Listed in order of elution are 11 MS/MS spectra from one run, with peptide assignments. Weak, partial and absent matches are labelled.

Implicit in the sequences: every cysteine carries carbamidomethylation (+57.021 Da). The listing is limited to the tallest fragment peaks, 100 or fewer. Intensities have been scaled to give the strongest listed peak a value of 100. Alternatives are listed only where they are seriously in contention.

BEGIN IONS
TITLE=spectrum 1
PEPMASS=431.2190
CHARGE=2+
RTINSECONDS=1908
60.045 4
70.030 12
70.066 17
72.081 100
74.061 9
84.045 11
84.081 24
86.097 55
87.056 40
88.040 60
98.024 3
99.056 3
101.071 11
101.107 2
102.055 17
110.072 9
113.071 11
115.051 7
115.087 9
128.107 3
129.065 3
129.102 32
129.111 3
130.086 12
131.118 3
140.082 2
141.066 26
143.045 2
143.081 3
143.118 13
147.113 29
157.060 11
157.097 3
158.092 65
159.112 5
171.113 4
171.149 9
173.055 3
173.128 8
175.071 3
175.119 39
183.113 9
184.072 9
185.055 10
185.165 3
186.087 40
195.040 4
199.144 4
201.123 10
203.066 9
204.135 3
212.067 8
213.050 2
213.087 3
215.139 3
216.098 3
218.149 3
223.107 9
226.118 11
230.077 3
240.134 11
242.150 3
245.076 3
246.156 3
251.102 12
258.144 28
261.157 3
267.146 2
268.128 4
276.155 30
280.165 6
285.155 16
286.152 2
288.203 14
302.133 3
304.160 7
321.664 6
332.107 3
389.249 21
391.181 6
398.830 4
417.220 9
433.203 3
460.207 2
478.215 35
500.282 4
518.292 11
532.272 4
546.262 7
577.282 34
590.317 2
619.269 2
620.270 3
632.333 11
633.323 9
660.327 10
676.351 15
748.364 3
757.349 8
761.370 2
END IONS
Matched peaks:
y1 147.113
y2 276.155
y3 391.181
y4 478.215
y5 577.282
y6 676.351
b2 186.087
b3 285.155
y1-H2O 129.102
y1-NH3 130.086
y2-H2O 258.144
y4-H2O 460.207
b3-H2O 267.146
b3-NH3 268.128
a1 87.056
a2 158.092
internal VSD 302.133
internal SDE 332.107
imm(S) 60.045
imm(V) 72.081
imm(E-H2O) 84.045
imm(K-NH3) 84.081
imm(D) 88.040
imm(K) 101.107
imm(E) 102.055
Potential peptides:
1) NAVVSDEK, very strong
Formula: C35H60N10O15
Calculated mass: 860.4240 Da
Observed mass: 860.423 Da

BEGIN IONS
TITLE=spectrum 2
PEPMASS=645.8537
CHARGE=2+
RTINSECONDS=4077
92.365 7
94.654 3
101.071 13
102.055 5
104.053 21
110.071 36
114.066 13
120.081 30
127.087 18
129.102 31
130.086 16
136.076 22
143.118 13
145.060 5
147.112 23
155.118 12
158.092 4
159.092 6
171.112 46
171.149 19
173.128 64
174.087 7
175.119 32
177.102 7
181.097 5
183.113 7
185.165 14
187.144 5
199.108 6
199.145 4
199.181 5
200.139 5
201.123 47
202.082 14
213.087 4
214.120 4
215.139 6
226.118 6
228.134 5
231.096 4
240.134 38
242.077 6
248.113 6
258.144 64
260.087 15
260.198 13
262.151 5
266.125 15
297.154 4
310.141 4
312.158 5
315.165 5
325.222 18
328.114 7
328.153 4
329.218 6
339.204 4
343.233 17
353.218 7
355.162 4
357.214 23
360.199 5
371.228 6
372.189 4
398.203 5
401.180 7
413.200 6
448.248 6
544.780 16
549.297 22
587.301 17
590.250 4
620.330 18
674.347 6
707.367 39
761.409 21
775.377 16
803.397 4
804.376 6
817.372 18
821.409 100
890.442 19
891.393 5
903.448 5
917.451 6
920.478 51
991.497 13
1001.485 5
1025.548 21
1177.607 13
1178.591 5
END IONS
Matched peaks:
y1 175.119
y2 262.151
y4 448.248
y5 549.297
y6 620.330
y7 707.367
y8 821.409
y9 920.478
y12 1177.607
b2 171.112
b3 258.144
b4 371.228
y1-NH3 158.092
y8-H2O 803.397
y8-NH3 804.376
y9-NH3 903.448
b3-H2O 240.134
b4-H2O 353.218
a2 143.118
a4 343.233
internal GSLV 357.214
internal VNSA 372.189
Potential peptides:
1) IGSLVNSATSVSR, very strong
Formula: C53H95N17O20
Calculated mass: 1289.6939 Da
Observed mass: 1289.693 Da

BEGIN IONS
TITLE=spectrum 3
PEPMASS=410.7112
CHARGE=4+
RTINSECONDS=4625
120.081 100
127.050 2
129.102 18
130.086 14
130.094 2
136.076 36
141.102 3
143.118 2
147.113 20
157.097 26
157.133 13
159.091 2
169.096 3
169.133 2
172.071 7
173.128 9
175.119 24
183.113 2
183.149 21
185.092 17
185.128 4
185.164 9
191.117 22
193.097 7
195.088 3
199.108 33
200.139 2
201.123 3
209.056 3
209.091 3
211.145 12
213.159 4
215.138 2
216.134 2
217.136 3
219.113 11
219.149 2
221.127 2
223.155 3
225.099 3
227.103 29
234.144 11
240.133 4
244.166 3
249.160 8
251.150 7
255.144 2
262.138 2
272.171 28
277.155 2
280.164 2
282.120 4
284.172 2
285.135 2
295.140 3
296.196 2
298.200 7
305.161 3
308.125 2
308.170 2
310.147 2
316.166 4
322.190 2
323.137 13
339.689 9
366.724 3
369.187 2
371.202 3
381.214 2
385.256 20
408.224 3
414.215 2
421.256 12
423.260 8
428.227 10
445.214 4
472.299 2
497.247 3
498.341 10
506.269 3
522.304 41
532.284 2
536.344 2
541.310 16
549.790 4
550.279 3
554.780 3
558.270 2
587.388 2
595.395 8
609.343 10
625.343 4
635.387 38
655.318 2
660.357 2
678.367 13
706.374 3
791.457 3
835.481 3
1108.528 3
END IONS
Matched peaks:
y1 147.113
y2 234.144
y3 371.202
y4 428.227
y5 541.310
y6 678.367
y6^2 339.689
y7 791.457
y9^2 506.269
y10^2 549.790
b2 219.113
b3 316.166
b4 445.214
y1-H2O 129.102
y1-NH3 130.086
y2-H2O 216.134
y6-H2O 660.357
a2 191.117
internal GHS 282.120
internal SGY 308.125
internal HIG 308.170
internal YLH 414.215
internal LHIG 421.256
internal PSGYLH 655.318
imm(F) 120.081
imm(Y) 136.076
Potential peptides:
1) FAPEPSGYLHIGHSK, very strong
Formula: C76H110N20O21
Calculated mass: 1638.8154 Da
Observed mass: 1638.816 Da

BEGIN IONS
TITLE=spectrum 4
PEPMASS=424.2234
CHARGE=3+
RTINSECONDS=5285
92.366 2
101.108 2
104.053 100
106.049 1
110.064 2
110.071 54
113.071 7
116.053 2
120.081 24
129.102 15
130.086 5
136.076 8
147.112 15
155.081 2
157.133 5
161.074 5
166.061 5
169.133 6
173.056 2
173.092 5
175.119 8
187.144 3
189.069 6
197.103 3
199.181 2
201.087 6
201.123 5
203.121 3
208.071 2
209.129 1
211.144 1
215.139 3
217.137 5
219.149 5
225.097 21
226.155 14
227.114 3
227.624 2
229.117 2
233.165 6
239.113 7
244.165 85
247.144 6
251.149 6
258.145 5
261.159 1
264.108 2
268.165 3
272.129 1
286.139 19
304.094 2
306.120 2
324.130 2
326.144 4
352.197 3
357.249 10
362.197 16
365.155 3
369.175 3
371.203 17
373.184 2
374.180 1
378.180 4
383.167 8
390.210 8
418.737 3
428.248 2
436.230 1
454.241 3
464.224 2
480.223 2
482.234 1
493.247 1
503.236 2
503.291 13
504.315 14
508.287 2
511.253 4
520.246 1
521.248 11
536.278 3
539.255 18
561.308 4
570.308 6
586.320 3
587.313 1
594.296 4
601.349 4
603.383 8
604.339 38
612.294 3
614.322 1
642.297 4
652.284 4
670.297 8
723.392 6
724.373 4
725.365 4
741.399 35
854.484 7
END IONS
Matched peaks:
y1 175.119
y3 390.210
y4 503.291
y5 604.339
y6 741.399
y6^2 371.203
y7 854.484
y10^2 570.308
b2 189.069
b3 304.094
y3-NH3 373.184
y5-NH3 587.313
y6-H2O 723.392
y6-NH3 724.373
y6-H2O^2 362.197
y7-H2O^2 418.737
y10-H2O^2 561.308
a2 161.074
internal GD 173.056
internal TL-CO 187.144
internal DI-CO 201.123
internal TL 215.139
internal DI 229.117
internal HT 239.113
internal IH 251.149
internal GDI 286.139
internal IHT 352.197
imm(M) 104.053
imm(H) 110.071
Potential peptides:
1) MGDIIHTLTNR, very strong
Formula: C53H91N17O17S
Calculated mass: 1269.6500 Da
Protein: 1,4-alpha-glucan-branching enzyme 1, chloroplastic/amyloplastic (LOC100785968, I1NAK8)
Protein positions: 592-602
Observed mass: 1269.648 Da

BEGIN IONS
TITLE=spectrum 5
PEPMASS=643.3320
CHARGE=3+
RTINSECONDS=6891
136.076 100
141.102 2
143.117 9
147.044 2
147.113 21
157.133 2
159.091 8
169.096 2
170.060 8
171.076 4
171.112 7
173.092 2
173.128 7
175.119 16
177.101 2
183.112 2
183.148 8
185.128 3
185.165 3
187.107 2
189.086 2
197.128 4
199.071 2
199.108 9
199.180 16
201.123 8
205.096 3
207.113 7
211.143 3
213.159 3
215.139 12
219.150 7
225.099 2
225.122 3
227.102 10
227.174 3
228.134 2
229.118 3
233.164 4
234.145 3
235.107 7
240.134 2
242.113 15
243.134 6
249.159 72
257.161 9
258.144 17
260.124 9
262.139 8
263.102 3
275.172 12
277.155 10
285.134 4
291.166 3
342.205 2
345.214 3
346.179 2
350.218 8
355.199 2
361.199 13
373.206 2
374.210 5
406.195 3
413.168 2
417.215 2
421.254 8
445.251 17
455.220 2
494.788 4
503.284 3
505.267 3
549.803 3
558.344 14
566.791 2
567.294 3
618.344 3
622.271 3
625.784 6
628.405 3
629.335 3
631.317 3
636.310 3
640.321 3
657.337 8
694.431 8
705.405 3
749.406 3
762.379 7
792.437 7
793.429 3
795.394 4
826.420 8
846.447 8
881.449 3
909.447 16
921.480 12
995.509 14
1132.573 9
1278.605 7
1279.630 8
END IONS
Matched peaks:
y1 147.113
y2 275.172
y4 503.284
y6 795.394
y8 995.509
y9 1132.573
y9^2 566.791
y10 1279.630
y10^2 640.321
y14^2 826.420
b2 277.155
b10^2 567.294
y2-H2O 257.161
y2-NH3 258.144
y10-H2O^2 631.317
b3-H2O 346.179
a2 249.159
internal STA-H2O 242.113
internal STA 260.124
internal ISTA 373.206
internal IYE 406.195
imm(Y) 136.076
Potential peptides:
1) YISTALFHSIYEEVQK, very strong
Formula: C90H134N20O27
Calculated mass: 1926.9727 Da
Observed mass: 1926.974 Da

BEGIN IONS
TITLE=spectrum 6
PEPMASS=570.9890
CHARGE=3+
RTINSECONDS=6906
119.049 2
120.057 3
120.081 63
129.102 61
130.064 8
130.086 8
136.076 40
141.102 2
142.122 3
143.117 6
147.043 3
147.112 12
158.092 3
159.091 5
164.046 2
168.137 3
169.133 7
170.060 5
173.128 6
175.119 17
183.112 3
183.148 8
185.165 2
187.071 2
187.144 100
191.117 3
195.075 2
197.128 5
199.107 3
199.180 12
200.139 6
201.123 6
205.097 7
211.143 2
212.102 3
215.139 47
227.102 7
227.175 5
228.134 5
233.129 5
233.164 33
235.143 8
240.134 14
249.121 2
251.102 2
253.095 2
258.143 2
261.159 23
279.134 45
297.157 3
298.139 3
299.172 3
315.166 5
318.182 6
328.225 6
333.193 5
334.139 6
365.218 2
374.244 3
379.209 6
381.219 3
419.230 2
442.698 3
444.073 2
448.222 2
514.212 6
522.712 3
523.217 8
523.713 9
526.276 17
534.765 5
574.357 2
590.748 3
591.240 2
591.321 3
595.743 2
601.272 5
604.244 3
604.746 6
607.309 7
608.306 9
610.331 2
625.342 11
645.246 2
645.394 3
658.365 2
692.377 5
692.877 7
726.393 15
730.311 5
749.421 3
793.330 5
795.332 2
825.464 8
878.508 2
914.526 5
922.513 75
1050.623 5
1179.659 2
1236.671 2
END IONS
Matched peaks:
y1 175.119
y3 379.209
y4 526.276
y5 625.342
y6 726.393
y7 825.464
y8 922.513
y9 1050.623
y10 1179.659
y11 1236.671
y12^2 692.377
b2 215.139
b3 328.225
y1-NH3 158.092
y11-NH3^2 610.331
b2-H2O 197.128
b12-NH3^2 658.365
a2 187.144
internal VT-CO 173.128
internal VT-H2O 183.112
internal GE 187.071
internal LL-CO 199.180
internal VT 201.123
internal FG 205.097
internal LL 227.175
internal LF-CO 233.164
internal EK-H2O 240.134
internal EK 258.143
internal LF 261.159
internal GEK-H2O 297.157
internal GEK 315.166
internal LFG 318.182
internal FGE 334.139
internal LLF 374.244
imm(F) 120.081
y12^2 13C 692.877
Potential peptides:
1) TLLFGEKPVTVFGFR, very strong
Formula: C83H127N19O20
Calculated mass: 1709.9505 Da
Protein: Glyceraldehyde-3-phosphate dehydrogenase (LOC100807342, C6TD56)
Protein positions: 71-85
Observed mass: 1709.945 Da

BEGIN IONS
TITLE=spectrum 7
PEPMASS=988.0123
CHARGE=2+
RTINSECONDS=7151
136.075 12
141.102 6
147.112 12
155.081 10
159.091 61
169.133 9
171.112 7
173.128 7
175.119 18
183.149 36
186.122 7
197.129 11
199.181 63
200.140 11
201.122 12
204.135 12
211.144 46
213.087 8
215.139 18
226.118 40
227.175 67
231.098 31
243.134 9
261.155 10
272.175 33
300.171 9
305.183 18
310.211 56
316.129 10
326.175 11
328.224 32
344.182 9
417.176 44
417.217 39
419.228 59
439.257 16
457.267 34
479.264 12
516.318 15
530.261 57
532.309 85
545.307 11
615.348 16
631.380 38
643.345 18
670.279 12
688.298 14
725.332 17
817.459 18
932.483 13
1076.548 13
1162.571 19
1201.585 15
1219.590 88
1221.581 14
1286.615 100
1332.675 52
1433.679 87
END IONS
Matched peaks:
y1 147.112
y2 204.135
y3 305.183
y4 419.228
y5 532.309
y6 631.380
y7 817.459
y8 932.483
y10 1162.571
y11 1219.590
y12 1332.675
b2 227.175
b3 328.224
b4 457.267
b5 643.345
y2-H2O 186.122
y11-H2O 1201.585
b3-H2O 310.211
b4-H2O 439.257
a2 199.181
a5 615.348
internal IG 171.112
internal IT-H2O 197.129
internal TE-H2O 213.087
internal IT 215.139
internal TE 231.098
internal WI-CO 272.175
internal WI 300.171
internal EW 316.129
internal ITE 344.182
internal TEW 417.176
internal ITEW 530.261
imm(W) 159.091
Potential peptides:
1) IITEWIGTEDWVLNTGK, very strong
Formula: C91H139N21O28
Calculated mass: 1974.0098 Da
Observed mass: 1974.010 Da

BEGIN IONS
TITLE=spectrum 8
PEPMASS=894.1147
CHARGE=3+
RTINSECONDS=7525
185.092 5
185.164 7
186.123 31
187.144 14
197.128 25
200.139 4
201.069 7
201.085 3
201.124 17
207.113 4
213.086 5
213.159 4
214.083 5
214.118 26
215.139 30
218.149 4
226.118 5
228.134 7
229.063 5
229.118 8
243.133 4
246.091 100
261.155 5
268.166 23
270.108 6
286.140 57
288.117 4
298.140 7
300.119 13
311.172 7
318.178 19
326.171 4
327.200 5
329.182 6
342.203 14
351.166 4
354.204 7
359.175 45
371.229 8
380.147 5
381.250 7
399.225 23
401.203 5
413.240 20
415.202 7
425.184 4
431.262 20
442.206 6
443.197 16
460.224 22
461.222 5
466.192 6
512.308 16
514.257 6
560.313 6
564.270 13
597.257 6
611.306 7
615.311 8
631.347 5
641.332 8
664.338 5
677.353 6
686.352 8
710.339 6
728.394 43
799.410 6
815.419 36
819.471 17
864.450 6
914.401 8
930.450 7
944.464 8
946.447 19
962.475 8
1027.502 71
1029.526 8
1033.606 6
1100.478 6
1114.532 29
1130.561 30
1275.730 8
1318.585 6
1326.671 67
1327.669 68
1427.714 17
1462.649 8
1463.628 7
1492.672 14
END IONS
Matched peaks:
y2 261.155
y3 318.178
y4 431.262
y5 560.313
y6 631.347
y7 728.394
y8 815.419
y9 930.450
y10 1027.502
y10^2 514.257
y11 1114.532
y15 1492.672
b3 286.140
b4 399.225
b5 512.308
b9 962.475
b9-H2O 944.464
a4 371.229
internal DTA-H2O 270.108
internal DTA 288.117
internal PAE 298.140
internal SPD 300.119
internal DLL 342.203
internal YDT 380.147
internal DTAL 401.203
Potential peptides:
1) AVDLLYDTALISSGFSPDSPAELGNK, very strong
Formula: C119H186N28O42
Calculated mass: 2679.3279 Da
Observed mass: 2679.322 Da

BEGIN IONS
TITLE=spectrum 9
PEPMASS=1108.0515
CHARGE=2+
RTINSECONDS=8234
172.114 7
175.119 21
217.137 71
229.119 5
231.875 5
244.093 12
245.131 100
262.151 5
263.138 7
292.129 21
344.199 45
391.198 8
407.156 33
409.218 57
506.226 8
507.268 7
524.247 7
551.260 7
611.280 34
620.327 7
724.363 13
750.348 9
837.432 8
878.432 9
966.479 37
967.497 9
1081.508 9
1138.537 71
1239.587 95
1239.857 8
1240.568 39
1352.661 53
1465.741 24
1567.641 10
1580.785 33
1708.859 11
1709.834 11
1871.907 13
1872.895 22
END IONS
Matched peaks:
y1 175.119
y3 409.218
y4 524.247
y5 611.280
y6 724.363
y7 837.432
y8 966.479
y9 1081.508
y10 1138.537
y11 1239.587
y12 1352.661
y13 1465.741
y14 1580.785
y15 1708.859
y16 1871.907
b2 245.131
b3 344.199
b4 507.268
b6 750.348
y4-H2O 506.226
a2 217.137
internal DL 229.119
internal QD 244.093
internal VY 263.138
internal YQ 292.129
internal VYQ 391.198
internal YQD 407.156
y16 13C 1872.895
Potential peptides:
1) MLVYQDLLTGDELLSDSFR, very strong
Formula: C98H155N23O33S
Calculated mass: 2214.0878 Da
Observed mass: 2214.088 Da

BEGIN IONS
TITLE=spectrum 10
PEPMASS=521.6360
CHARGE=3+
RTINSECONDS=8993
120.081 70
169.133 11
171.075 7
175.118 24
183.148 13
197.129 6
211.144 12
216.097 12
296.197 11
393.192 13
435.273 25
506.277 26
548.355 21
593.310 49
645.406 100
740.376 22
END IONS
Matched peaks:
y1 175.118
y3 435.273
y4 548.355
y5 645.406
b2-H2O 171.075
internal LP-CO 183.148
internal LP 211.144
imm(F) 120.081
Potential peptides:
1) TSEVFGALLPLIFR, moderate
2) TSEVFGALLPLLFR, very weak
The I/L forms fit the peaks equally well.
Observed mass: 1561.886 Da
Likely interfering peptide: TNPVVAEIFSLMSR, 3+, precursor 521.94. Ions: b2 216.097, y3 393.192, y4 506.277, y5 593.310, y6 740.376

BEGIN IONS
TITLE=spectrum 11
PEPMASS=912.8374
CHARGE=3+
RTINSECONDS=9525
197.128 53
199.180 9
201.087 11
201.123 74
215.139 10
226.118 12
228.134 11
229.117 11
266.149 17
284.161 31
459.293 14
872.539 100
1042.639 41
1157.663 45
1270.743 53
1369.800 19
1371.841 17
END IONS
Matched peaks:
y7 872.539
y9 1042.639
y10 1157.663
y11 1270.743
y12 1369.800
b2 229.117
a2 201.123
internal PV 197.128
internal PQ 226.118
internal PVS-H2O 266.149
internal PVS 284.161
Potential peptides:
1) DLPVSIFESELHVIDGIPQLIFVR, strong
Formula: C128H202N30O36
Calculated mass: 2735.4898 Da
Observed mass: 2735.490 Da

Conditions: Origin (species): Glycine max. The sample: material: leaf; setting: growth chamber, vermiculite; time: 28 days after planting. Digestion was done with trypsin. Instrument: Q Exactive HF.